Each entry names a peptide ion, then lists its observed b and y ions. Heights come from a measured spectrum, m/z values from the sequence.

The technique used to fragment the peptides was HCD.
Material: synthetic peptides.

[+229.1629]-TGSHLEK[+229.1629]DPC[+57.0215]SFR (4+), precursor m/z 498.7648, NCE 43
175.119 , 0.340 y1
306.669 , 0.480 b4²⁺
322.187 , 0.060 y2
331.218 , 0.120 b1
333.655 , 0.040 y5²⁺
363.211 , 0.060 b5²⁺
388.239 , 0.350 b2
404.576 , 0.050 b7³⁺
409.219 , 0.100 y3
427.732 , 0.050 b6²⁺
442.919 , 0.160 b8³⁺
475.271 , 1.000 b3
569.250 , 0.070 y4
569.797 , 0.040 y7²⁺
612.330 , 0.250 b4
634.319 , 0.070 y8²⁺
663.875 , 0.030 b8²⁺
666.303 , 0.820 y5
690.861 , 0.050 y9²⁺
725.414 , 0.020 b5
781.330 , 0.020 y6
831.417 , 0.010 y12²⁺

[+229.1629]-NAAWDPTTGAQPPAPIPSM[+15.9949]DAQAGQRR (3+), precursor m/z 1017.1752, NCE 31
175.119 , 0.045 y1
344.213 , 0.091 b1
393.720 , 0.500 y7²⁺
415.250 , 0.091 b2
486.287 , 0.091 b3
616.794 , 0.045 y11²⁺
672.367 , 0.091 b4
786.433 , 0.091 y7
787.394 , 1.000 b5
854.433 , 0.136 y16²⁺
1132.066 , 0.818 y22²⁺
1214.600 , 0.045 b10
1342.659 , 0.182 b11

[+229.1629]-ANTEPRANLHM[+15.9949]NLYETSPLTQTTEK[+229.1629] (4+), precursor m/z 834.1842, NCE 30
303.687 , 0.021 y3²⁺
354.210 , 0.021 y4²⁺
376.276 , 0.404 y1
418.240 , 0.021 y5²⁺
468.764 , 0.032 y6²⁺
494.256 , 0.032 b11³⁺
505.318 , 0.479 y2
532.270 , 0.223 b12³⁺
542.291 , 0.021 b8²⁺
569.965 , 0.340 b13³⁺
573.832 , 0.415 y8²⁺
598.833 , 0.043 b9²⁺
606.366 , 0.904 y3
617.348 , 0.074 y9²⁺
624.319 , 0.138 b14³⁺
645.341 , 0.287 b4
667.333 , 0.511 b15³⁺
667.872 , 0.085 y10²⁺
701.016 , 0.160 b16³⁺
707.414 , 1.000 y4
730.027 , 0.234 b17³⁺
740.880 , 0.106 b11²⁺
762.378 , 0.096 b18³⁺
797.901 , 0.085 b12²⁺
800.072 , 0.138 b19³⁺
812.747 , 0.138 y19³⁺
833.755 , 0.745 b20³⁺
835.472 , 0.458 y5
854.444 , 0.277 b13²⁺
876.441 , 0.074 b21³⁺
910.124 , 0.053 b22³⁺
935.975 , 0.181 b14²⁺
936.520 , 0.596 y6
1000.497 , 0.298 b15²⁺
1001.006 , 0.330 y15²⁺
1049.604 , 0.096 y7
1051.020 , 0.223 b16²⁺
1094.536 , 0.627 b17²⁺
1146.657 , 0.479 y8
1199.605 , 0.234 b19²⁺
1233.689 , 0.074 y9
1250.129 , 0.064 b20²⁺
1314.158 , 0.043 b21²⁺
1334.736 , 0.064 y10

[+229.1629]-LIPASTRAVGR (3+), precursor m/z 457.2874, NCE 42
175.119 , 0.260 y1
232.140 , 0.080 y2
279.677 , 0.030 y5²⁺
330.201 , 0.030 y6²⁺
331.209 , 0.100 y3
343.254 , 0.620 b1
373.717 , 0.020 y7²⁺
402.246 , 0.250 y4
409.236 , 0.020 y8²⁺
456.338 , 1.000 b2
457.762 , 0.490 y9²⁺
484.808 , 0.060 b7²⁺
514.304 , 0.180 y10²⁺
520.327 , 0.020 b8²⁺
553.391 , 0.020 b3
558.347 , 0.010 y5
624.428 , 0.100 b4
659.395 , 0.010 y6
711.460 , 0.030 b5
817.464 , 0.020 y8
914.517 , 0.090 y9

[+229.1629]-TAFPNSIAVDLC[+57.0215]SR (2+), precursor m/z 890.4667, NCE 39
175.119 , 0.260 y1
262.151 , 0.050 y2
331.218 , 0.450 b1
402.255 , 0.930 b2
422.182 , 0.090 y3
535.266 , 1.000 y4
549.323 , 0.670 b3
650.293 , 0.090 y5
749.361 , 0.040 y6
760.419 , 0.070 b5
820.398 , 0.110 y7
847.451 , 0.180 b6
933.482 , 0.090 y8
960.535 , 0.090 b7
1020.514 , 0.080 y9
1031.572 , 0.090 b8
1130.641 , 0.040 b9
1134.557 , 0.060 y10
1231.610 , 0.630 y11
1245.668 , 0.130 b10
1378.678 , 0.160 y12
1449.715 , 0.130 y13

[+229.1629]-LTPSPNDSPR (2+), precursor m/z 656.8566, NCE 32
175.119 , 0.110 y1
272.172 , 0.100 y2
343.254 , 0.440 b1
359.204 , 1.000 y3
444.302 , 0.560 b2
474.231 , 0.020 y4
485.733 , 0.020 y9²⁺
628.387 , 0.210 b4
685.326 , 0.060 y6
772.358 , 0.030 y7
839.482 , 0.040 b6
869.411 , 0.600 y8
954.509 , 0.680 b7
970.459 , 0.370 y9
1041.541 , 0.180 b8

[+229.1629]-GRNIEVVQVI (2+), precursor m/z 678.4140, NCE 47
132.102 , 0.090 y1
231.170 , 0.070 y2
400.235 , 1.000 b5²⁺
443.293 , 0.060 b2
449.769 , 0.190 b6²⁺
499.303 , 0.080 b7²⁺
557.336 , 0.070 b3
563.333 , 0.050 b8²⁺
670.420 , 0.060 b4
799.462 , 0.420 b5
898.531 , 0.190 b6
997.599 , 0.060 b7
1125.658 , 0.040 b8